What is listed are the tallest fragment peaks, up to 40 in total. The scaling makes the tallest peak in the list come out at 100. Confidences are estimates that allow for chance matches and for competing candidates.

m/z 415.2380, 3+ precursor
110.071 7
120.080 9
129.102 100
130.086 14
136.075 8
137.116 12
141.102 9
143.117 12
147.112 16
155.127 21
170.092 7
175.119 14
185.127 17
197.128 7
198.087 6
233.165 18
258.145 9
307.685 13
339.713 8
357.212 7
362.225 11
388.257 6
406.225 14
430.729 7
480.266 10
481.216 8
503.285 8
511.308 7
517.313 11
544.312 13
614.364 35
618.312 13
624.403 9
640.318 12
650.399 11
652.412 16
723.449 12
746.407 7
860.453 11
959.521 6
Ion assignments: 129.102 (a1) | 130.086 (y1-NH3) | 147.112 (y1) | 258.145 (y2-NH3) | 388.257 (y3) | 430.729 (y7²⁺) | 480.266 (y8²⁺) | 503.285 (y4) | 544.312 (y9²⁺) | 618.312 (y5) | 746.407 (y6) | 860.453 (y7) | 959.521 (y8)
Best match: (cam)-VKVNKDDIQK
Conf.: probable, 85%
Could also be: anything else, outside chance, 15%
Modified residues: carbamidomethylation on the N-terminus
Formula: C53H94N16O18
Error: -0.8 ppm
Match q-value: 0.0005
Order not shown by the fragments: I8-Q9

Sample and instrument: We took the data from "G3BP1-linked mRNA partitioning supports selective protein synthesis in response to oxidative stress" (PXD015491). Sample organism: Homo sapiens. The study asks how the stress granule nucleator G3BP1 partitions mRNAs and proteins under arsenite-induced oxidative stress in prostate cancer PC-3 cells. For proteomics, APEX proximity labelling compared heavy SILAC cells expressing APEX-G3BP1 with light SILAC cells expressing empty APEX vector, with or without arsenite. Biotinylated proteins were pulled down with streptavidin and the light and heavy samples were mixed per run. The sample: strain: PC-3; material: cells; extract: streptavidin pull-down of APEX-biotinylated proteins; silac mix: light empty-vector APEX control and heavy APEX-G3BP1. Protease: trypsin. Tandem mass spectra were obtained on Orbitrap Fusion Lumos by means of HCD fragmentation.